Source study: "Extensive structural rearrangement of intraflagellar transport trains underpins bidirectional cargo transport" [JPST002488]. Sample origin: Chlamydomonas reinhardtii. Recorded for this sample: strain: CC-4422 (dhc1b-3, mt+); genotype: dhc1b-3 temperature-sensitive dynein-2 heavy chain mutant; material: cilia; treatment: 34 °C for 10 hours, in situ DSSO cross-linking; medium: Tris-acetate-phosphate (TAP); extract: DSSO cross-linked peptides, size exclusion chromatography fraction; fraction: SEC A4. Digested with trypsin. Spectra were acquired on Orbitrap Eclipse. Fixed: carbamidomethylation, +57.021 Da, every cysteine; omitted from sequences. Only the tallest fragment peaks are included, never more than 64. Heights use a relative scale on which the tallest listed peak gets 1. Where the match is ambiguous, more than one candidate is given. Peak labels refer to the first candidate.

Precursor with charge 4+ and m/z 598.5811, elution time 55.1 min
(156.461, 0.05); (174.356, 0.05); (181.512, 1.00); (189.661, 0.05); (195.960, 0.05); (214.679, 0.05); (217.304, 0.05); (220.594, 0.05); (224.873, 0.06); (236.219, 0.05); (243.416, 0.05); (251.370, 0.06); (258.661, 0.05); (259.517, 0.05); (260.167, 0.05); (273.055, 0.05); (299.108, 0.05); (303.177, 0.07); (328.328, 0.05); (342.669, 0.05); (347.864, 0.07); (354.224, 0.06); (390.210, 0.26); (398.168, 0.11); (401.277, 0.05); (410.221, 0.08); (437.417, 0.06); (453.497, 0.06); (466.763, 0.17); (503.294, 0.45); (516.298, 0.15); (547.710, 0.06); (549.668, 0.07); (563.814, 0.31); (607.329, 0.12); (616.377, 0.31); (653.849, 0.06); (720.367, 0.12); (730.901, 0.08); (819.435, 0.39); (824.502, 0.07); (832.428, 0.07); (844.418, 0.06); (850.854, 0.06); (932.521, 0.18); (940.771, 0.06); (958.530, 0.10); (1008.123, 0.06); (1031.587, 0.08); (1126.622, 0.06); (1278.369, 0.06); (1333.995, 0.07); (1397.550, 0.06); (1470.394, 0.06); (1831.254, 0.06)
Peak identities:
  303.177 y3 +AGR
  390.210 y4 +S
  503.294 y5 +L
  616.377 y6 +L
  958.530 y9 +NDL
  1126.622 y11 +PA
  563.814 y11^2
  607.329 y12^2 +S
  720.367 b7
  819.435 b8 +V
  410.221 b8^2
  932.521 b9 +L
  466.763 b9^2
  1031.587 b10 +V
  516.298 b10^2
  398.168 internal-PAND
ID: LHSAPVDVLVFSPANDLLLSAGR 99%
Mods: none | Formula: C108H175N29O32 | Intensity explained: 48% | Measured neutral mass: 2390.295 Da | Stretches of unproven order: L1-D7, P13-A14, N15-L17, A21-R23